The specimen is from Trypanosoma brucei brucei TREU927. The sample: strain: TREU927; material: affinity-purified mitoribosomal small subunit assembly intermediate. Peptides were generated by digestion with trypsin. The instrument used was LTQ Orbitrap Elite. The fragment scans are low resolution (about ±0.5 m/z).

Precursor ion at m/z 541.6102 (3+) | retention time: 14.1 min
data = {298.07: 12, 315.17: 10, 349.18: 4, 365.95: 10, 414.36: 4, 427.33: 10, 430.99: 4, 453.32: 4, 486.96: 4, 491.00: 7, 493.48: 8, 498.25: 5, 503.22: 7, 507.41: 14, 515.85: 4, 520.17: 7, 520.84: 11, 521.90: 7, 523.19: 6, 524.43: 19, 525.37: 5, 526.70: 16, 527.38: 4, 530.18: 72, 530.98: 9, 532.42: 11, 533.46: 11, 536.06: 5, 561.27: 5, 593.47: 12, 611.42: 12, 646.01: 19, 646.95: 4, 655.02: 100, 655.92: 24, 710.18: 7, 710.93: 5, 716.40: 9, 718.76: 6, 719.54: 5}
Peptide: WQSGVHTPHGVVYR
Reliability: 99%
Next best: none
Modified residues: none
Elemental formula: C74H107N23O19
Calculated monoisotopic mass: 1621.8114 Da
Precursor mass error: -1.6 ppm
Backbone bonds with an ion: 5 of 13
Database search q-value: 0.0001
Source protein: Uncharacterized protein (Tb06.3A7.1270, Q585A3)
Location: 53-66
Protein's organism: Trypanosoma brucei
Observed mass: 1621.809 Da
Order not shown by the fragments: W1-Q2, G4-T7, G10-R14
Assigned peaks: 655.02 y(12)^2 | 530.18 a(5) | 524.43 y(9)-H2O^2 | 646.01 y(12)-H2O^2 | 611.42 y(11)^2 | 298.07 b(2)-NH3 | 593.47 y(5) | 315.17 b(2) | 365.95 y(6)^2 | 515.85 b(9)^2 | 414.36 y(7)^2